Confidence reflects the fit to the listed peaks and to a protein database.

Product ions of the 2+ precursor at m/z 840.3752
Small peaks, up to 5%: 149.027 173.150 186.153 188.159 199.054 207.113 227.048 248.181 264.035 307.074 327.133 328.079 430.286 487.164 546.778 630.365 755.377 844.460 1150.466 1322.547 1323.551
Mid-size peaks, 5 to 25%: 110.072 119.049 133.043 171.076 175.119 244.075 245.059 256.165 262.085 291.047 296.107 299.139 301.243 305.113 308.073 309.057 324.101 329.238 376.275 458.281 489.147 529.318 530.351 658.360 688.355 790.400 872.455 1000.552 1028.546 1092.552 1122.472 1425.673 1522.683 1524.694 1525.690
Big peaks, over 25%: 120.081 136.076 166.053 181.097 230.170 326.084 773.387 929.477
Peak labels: 166.05 (y1 +M(ox)), 326.08 (y2 +C(cam)), 489.15 (y3 +Y), 329.24 (b1 +(tmt)-V), 458.28 (b2 +E), 529.32 (b3 +A), 658.36 (b4 +E), 773.39 (b5 +D), 872.46 (b6 +V), 929.48 (b7 +G), 1028.55 (b8 +V), 262.09 (y2-CH4SO), 308.07 (y2-H2O), 755.38 (b5-H2O), 301.24 (a1), 430.29 (a2), 630.37 (a4), 844.46 (a6), 1000.55 (a8), 256.17 (int(VGV)), 296.11 (int(YC(cam)-CO)), 299.14 (int(YY-CO)), 324.10 (int(YC(cam))), 327.13 (int(YY)), 487.16 (int(YYC(cam))), 133.04 (immonium C(cam)), 136.08 (immonium Y), 230.17 (intact tag)
First choice: (tmt)-VEAEDVGVYYC(cam)M(ox) [0.99]
PTMs: a TMT 6/10/11-plex tag on the N-terminus, carbamidomethylation on C11 and oxidation on M12 | Formula: C70[13C]4H111N14[15N]O25S2 | Error: -3.8 ppm | Matched intensity: 65% | Cleavages seen: 11 of 11 | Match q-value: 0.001 | Termini: one end was not made by the enzyme | Order not shown by the fragments: none

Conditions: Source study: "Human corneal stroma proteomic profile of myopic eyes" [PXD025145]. The sample is from Homo sapiens. Experimental condition: run type: fraction series; material: corneal stroma tissue (surgical lenticule); clinical group: myopia; tmt channels: low myopia (3 pools) and high myopia (3 pools); fraction: fraction 2. Digest: trypsin. Mass spectrometer Q Exactive, fragmentation HCD.